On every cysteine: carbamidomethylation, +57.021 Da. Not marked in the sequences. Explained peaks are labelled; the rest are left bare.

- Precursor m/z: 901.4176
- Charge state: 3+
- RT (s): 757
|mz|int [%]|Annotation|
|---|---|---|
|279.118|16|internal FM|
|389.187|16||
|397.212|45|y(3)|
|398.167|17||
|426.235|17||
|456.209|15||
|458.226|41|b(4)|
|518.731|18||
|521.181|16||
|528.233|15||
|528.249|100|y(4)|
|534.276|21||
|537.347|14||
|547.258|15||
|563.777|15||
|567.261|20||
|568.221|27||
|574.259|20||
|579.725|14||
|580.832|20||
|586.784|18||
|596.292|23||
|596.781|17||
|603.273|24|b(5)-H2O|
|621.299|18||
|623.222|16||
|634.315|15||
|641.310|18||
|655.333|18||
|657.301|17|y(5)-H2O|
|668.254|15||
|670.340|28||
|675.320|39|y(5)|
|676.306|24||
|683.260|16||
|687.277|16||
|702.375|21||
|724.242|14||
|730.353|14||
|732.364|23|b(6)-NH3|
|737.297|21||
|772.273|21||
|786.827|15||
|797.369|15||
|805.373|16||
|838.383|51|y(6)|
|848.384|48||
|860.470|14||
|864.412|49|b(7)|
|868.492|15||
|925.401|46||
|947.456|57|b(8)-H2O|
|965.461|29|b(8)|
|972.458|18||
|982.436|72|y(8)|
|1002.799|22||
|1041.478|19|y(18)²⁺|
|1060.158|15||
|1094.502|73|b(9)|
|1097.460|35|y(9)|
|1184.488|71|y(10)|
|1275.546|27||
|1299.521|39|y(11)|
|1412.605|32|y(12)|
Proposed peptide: TELNYKN[+0.9840]TEPVLDSDGSYFMYSK [tentative]

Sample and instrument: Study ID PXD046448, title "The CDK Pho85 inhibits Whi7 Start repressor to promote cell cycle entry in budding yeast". The sample was obtained from Saccharomyces cerevisiae. Anti-HA immunoprecipitation of Whi7-HA, SP3 cleanup, trypsin digestion, TiO2 phosphopeptide enrichment, Evosep One LC, timsTOF Flex ddaPASEF positive mode. Experimental condition: genotype: wild type. Enzyme: trypsin.